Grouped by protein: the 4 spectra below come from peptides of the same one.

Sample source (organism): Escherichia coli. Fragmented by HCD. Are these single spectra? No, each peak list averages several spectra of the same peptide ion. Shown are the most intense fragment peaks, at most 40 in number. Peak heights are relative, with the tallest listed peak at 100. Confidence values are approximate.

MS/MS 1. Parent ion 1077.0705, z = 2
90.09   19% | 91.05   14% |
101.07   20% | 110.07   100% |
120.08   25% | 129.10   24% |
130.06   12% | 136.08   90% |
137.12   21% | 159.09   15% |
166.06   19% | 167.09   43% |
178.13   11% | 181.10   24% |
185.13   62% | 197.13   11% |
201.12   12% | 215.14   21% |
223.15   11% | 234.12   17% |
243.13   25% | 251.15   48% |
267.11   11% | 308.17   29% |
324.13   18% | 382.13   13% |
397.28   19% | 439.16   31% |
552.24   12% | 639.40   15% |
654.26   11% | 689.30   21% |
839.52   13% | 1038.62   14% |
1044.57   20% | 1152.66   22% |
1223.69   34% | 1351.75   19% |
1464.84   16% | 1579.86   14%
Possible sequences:
1) LHGHEDLQANAQTVLEVLR[+10.0083], probability 0.99
Peak labels:
101.07 imm. Q
110.07 imm. H
185.13 y1
201.12 internal-TV
215.14 internal-LE-CO
223.15 a2
243.13 internal-LE
251.15 b2
267.11 internal-HE
308.17 b3
324.13 internal-GHE
382.13 internal-HED
397.28 y3
439.16 internal-GHED
639.40 y5
689.30 b6
839.52 y7
1038.62 y9
1152.66 y10
1223.69 y11
1351.75 y12
1464.84 y13
1579.86 y14

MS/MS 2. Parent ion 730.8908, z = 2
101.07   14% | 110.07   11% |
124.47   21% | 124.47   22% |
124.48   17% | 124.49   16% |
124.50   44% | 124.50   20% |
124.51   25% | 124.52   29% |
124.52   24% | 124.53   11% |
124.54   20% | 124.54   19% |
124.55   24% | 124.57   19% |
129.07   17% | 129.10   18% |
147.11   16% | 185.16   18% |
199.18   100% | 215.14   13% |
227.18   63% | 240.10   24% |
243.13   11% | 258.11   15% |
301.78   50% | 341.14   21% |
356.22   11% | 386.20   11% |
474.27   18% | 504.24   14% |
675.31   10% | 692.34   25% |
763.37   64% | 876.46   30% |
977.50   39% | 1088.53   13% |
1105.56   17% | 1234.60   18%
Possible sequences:
1) LLEQTLAW[+31.9898]AQQK, probability 0.99
Peak labels:
101.07 imm. Q
129.10 y1-H2O
147.11 y1
199.18 a2
215.14 internal-TL
227.18 b2
240.10 internal-EQ-H2O
243.13 internal-LE
258.11 internal-EQ
356.22 b3
386.20 y3-NH3
474.27 y4
504.24 internal-TLAW[+31.9898]
675.31 y5-NH3
692.34 y5
763.37 y6
876.46 y7
977.50 y8
1088.53 y9-NH3
1105.56 y9
1234.60 y10

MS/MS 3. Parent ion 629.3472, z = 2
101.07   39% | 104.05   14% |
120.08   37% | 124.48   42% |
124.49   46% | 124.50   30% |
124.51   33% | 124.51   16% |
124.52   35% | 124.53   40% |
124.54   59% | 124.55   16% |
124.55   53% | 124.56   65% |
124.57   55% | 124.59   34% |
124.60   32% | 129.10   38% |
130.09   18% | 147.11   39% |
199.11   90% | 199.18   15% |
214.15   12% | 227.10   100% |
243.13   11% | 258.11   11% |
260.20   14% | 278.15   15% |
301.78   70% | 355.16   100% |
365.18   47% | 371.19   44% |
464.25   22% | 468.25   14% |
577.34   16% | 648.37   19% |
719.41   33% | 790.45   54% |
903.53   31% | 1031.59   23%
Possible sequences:
1) PEQLAAALVSMK, probability 0.99
Peak labels:
101.07 imm. Q
104.05 imm. M
129.10 y1-H2O
130.09 y1-NH3
147.11 y1
199.11 a2
227.10 b2
258.11 internal-EQ
278.15 y2
355.16 b3
365.18 y3
371.19 internal-EQL
464.25 y4
468.25 b4
577.34 y5
648.37 y6
719.41 y7
790.45 y8
903.53 y9
1031.59 y10

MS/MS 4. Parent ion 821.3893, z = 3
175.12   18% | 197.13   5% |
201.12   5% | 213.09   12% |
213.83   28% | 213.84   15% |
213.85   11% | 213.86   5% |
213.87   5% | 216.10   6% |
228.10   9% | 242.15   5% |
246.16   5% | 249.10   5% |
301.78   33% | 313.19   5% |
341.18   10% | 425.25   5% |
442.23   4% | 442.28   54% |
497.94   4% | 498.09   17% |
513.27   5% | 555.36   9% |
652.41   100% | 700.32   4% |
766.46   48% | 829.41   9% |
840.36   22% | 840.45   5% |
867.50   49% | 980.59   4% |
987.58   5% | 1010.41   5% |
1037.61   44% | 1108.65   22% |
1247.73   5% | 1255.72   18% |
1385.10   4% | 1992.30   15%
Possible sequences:
1) ASSIEH[+79.9663]DGQAMFAGLTNPLPVAR, probability 0.99
Peak labels:
175.12 y1
197.13 internal-PV
201.12 internal-SI
216.10 internal-TN
228.10 b3-H2O
242.15 internal-AGL
246.16 y2
341.18 b4-H2O
425.25 y4-NH3
442.28 y4
555.36 y5
652.41 y6
766.46 y7
867.50 y8
980.59 y9
1037.61 y10
1108.65 y11
1255.72 y12

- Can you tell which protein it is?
  Bifunctional protein TrpGD (trpGD, P00904).

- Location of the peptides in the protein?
  ASSIEHDGQAMFAGLTNPLPVAR (109-131), LLEQTLAWAQQK (182-193), PEQLAAALVSMK (232-243), LHGHEDLQANAQTVLEVLR (498-516).

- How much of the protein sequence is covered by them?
  A total of 66 of 531 residues (12%).